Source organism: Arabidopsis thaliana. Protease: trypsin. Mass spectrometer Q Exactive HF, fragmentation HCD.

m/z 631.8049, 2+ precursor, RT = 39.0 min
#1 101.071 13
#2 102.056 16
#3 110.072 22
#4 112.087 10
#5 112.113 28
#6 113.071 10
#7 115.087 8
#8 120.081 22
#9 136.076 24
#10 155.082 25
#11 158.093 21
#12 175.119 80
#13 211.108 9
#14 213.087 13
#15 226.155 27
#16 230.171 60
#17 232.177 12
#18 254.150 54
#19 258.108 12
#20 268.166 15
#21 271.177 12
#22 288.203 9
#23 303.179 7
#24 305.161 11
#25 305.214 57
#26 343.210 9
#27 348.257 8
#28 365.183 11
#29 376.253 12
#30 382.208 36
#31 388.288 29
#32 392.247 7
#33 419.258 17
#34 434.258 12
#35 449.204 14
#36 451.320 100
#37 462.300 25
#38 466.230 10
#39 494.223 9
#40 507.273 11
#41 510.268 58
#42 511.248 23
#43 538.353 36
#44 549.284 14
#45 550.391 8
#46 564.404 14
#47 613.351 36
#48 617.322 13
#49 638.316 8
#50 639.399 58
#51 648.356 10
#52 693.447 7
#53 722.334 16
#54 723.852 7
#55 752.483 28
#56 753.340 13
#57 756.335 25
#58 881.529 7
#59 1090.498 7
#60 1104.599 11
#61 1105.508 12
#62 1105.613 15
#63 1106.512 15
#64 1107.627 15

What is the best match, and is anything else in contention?
[TMTpro]-SDMDSTFR (0.95)

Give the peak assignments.
- 112.087: R-NH3 immonium
- 120.081: F immonium
- 158.093: y1-NH3
- 175.119: y1
- 305.161: y2-NH3
- 305.214: whole tag
- 392.247: b1
- 507.273: b2
- 510.268: y4
- 638.316: b3
- 753.340: b4
- 756.335: y6

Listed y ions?
y1, y4 and y6.

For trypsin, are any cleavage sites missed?
There are none.

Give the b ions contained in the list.
b1, b2, b3 and b4.